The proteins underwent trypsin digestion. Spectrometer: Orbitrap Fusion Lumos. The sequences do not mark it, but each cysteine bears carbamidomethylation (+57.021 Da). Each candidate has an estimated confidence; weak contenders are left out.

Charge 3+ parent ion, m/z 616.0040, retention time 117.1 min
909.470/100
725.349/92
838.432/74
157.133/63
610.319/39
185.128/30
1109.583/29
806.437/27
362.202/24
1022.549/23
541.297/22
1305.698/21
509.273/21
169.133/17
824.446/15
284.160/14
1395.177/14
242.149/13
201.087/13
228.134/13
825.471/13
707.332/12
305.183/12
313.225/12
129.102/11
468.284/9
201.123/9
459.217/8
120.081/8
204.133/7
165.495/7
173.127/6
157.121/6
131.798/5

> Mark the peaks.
{"120.08": "immonium F", "129.10": "y1-H2O", "157.13": "a2", "173.13": "SI-CO internal", "185.13": "b2", "201.09": "AE internal", "201.12": "SI internal", "204.13": "y2", "228.13": "GVA internal", "242.15": "b3", "284.16": "PVS internal", "305.18": "y3", "362.20": "y4", "468.28": "PVSIA internal", "509.27": "y5", "541.30": "b6", "610.32": "y6", "707.33": "y7-H2O", "725.35": "y7", "806.44": "b9-H2O", "824.45": "b9", "838.43": "y8", "909.47": "y9", "1022.55": "y10", "1109.58": "y11", "1305.70": "y13"}

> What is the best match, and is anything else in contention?
AIGVAEPVSIAIDTFGTGK 99%

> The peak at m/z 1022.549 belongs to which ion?
That peak, m/z 1022.549, is y10: the last 10 residues (IAIDTFGTGK), charge 1+.